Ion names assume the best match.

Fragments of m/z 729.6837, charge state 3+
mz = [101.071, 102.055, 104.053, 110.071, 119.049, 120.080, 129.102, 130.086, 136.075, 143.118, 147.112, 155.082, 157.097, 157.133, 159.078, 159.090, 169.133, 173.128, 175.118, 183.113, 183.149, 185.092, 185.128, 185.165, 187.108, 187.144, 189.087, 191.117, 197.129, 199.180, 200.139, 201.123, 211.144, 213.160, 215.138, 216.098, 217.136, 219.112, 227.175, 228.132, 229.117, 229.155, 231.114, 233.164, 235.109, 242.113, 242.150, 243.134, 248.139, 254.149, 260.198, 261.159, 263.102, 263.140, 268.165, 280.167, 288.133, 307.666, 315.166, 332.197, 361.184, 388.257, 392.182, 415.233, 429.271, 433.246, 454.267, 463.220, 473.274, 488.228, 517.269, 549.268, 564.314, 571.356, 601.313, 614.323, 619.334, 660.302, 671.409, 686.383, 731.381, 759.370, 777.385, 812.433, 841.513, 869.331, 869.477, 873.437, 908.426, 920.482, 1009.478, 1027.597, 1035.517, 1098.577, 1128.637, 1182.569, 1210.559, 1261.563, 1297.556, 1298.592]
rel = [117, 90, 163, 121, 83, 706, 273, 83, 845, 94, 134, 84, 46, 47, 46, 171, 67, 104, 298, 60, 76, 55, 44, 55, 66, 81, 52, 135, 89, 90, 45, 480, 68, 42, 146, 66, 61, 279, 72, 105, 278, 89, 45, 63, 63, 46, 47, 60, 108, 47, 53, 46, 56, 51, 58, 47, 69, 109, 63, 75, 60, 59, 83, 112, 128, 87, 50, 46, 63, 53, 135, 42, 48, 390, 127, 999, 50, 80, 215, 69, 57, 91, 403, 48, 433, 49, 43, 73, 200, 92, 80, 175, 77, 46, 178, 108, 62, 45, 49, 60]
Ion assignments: 175.118 -> y1 | 517.269 -> y5 | 614.323 -> y6 | 307.666 -> y6²⁺ | 908.426 -> y8 | 1009.478 -> y9 | 1210.559 -> y12 | 229.117 -> b2 | 392.182 -> b3 | 463.220 -> b4 | 777.385 -> b7 | 660.302 -> b6-H2O | 759.370 -> b7-H2O | 873.437 -> b8-NH3 | 201.123 -> a2 | 155.082 -> int PG | 185.165 -> int VL-CO | 189.087 -> int ST | 213.160 -> int VL | 216.098 -> int NT | 228.132 -> int GLG | 235.109 -> int YA | 268.165 -> int PGL | 315.166 -> int NTV | 415.233 -> int FPGL | 104.053 -> imm(M) | 120.080 -> imm(F) | 136.075 -> imm(Y)
Putative peptide: DLYANTVLSGGSTM(ox)FPGLGDR
Conf.: 0.99
Next best: nothing close
Theoretical neutral mass: 2186.0314 Da | Precursor mass error: -1.0 ppm | Bond coverage: 10 of 20 | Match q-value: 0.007 | Neutral mass: 2186.029 Da

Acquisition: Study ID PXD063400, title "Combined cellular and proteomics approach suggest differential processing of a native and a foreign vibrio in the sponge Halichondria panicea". Recorded for this sample: organism: Halichondria panicea; material: dissociated sponge cells. Digestion was done with trypsin. MS/MS on Q Exactive Plus, fragmentation by HCD.